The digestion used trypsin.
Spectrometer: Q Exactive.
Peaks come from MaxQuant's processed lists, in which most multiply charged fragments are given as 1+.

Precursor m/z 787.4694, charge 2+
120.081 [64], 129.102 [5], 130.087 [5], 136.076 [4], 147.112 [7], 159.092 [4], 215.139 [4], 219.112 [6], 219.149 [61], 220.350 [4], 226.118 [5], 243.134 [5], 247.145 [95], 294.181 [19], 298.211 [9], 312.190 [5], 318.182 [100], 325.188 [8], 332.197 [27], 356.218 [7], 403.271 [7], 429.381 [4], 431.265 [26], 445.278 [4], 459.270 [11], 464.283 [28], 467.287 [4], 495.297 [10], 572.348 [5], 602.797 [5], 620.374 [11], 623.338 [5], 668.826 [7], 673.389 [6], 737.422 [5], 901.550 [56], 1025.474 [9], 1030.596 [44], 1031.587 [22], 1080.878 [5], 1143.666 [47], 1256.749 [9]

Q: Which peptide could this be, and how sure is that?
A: VFALLELPAGVGLFK (confidence 0.99)

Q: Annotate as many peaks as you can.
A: [(147.112, "y1"), (294.181, "y2"), (464.283, "y4"), (620.374, "y6"), (901.550, "y9"), (1030.596, "y10"), (1143.666, "y11"), (572.348, "y11++"), (1256.749, "y12"), (247.145, "b2"), (318.182, "b3"), (431.265, "b4"), (673.389, "b6"), (129.102, "y1-H2O"), (130.087, "y1-NH3"), (219.149, "a2"), (403.271, "a4"), (215.139, "internal LE-CO"), (219.112, "internal FA"), (226.118, "internal PAG"), (243.134, "internal LE"), (298.211, "internal ALL"), (325.188, "internal PAGV"), (332.197, "internal FAL"), (356.218, "internal LLE"), (445.278, "internal FALL"), (120.081, "imm(F)")]

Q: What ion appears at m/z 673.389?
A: The peak at m/z 673.389 belongs to b6, i.e. the first 6 residues (VFALLE), charge 1+.

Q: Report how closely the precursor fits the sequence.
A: Calculated m/z: 787.4713; error: -2.4 ppm.

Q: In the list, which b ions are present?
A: b2, b3, b4 and b6.